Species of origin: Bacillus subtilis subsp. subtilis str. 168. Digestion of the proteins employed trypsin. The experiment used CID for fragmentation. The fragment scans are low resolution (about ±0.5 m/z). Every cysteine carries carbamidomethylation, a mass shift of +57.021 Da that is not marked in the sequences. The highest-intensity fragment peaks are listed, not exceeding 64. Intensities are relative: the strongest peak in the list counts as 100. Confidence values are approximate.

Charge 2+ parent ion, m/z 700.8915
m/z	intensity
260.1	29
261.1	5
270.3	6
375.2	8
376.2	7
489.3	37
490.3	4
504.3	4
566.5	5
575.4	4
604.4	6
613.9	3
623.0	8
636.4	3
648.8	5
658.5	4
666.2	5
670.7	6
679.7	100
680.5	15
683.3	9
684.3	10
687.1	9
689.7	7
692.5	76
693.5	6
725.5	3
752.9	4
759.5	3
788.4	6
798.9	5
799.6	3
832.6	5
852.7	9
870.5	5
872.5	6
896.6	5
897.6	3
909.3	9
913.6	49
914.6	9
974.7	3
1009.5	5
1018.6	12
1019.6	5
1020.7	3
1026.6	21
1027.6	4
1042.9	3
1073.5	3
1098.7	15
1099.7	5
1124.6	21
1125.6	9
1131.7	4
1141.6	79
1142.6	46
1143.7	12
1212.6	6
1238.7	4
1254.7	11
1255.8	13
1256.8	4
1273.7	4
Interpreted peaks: y2 +IK at 260.1, y3 +D at 375.2, y4 +E at 504.3, y5 +A at 575.4, y7 +RT at 832.6, y9 +GE at 1018.6, y10 +I at 1131.7, y11^2 +L at 623.0, b2 +[Carbamyl]-LL at 270.3, b6 at 725.5, b9 +TAE at 1026.6, b10 +D at 1141.6, b11 +I at 1254.7, y6-H2O at 658.5, b9-NH3 at 1009.5, b10-NH3 at 1124.6, y9 13C at 1019.6, b9 13C at 1027.6, b10-NH3 13C at 1125.6, b10 13C at 1142.6
Proposed peptide: [Carbamyl]-LLIGERTAEDIK 85%
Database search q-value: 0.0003
Protein match: Cell shape-determining protein Mbl (mbl, P39751)
Position in protein: 196-207
Species: Bacillus subtilis
Neutral mass: 1399.768 Da
Residues the ladder does not order: G4-E5